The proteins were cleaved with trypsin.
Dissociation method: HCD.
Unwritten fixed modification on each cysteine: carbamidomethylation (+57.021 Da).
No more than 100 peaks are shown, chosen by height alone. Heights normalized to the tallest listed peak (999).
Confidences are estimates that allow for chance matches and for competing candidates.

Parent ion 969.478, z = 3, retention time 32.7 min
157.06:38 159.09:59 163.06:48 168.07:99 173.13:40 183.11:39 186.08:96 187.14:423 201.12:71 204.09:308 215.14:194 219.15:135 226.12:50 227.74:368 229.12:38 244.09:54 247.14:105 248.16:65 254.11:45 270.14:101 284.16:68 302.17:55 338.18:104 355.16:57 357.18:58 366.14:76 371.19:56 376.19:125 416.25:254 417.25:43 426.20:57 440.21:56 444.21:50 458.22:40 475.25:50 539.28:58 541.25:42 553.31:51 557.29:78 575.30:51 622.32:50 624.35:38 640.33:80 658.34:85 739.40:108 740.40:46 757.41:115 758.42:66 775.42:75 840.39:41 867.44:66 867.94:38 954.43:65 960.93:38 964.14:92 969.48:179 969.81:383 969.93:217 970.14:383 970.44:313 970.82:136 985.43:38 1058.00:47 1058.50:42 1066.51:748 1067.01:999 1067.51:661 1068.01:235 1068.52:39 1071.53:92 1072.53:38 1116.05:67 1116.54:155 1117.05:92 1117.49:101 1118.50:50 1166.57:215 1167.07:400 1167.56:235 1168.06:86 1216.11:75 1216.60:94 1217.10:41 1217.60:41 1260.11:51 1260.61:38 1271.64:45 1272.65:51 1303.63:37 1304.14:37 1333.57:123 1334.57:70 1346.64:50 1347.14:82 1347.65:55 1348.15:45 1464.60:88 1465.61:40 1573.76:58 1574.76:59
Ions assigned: 575.30 = b6, 1116.05 = b22^2, 1166.57 = b23^2, 658.34 = y5-H2O, 557.29 = b6-H2O, 1573.76 = b16-H2O, 969.48 = parent^3, 159.09 = immonium W, 969.81 = parent^3+i, 970.14 = parent^3+2i, 1167.07 = b23^2+i, 1167.56 = b23^2+2i, 1168.06 = b23^2+3i, 1574.76 = b16-H2O+i
Peptide call: VSSVTTGKENTMGISVGQELPDTQNWK - 0.55
Likely interfering peptide: FVEVMSEYNATQSDYR/2 at m/z 969.93, with 247.14 = b2, 338.18 = y2, 376.19 = b3, 475.25 = b4, 840.39 = y7, 954.43 = y8, 985.43 = b8, 1117.49 = y9, 1333.57 = y11, 1464.60 = y12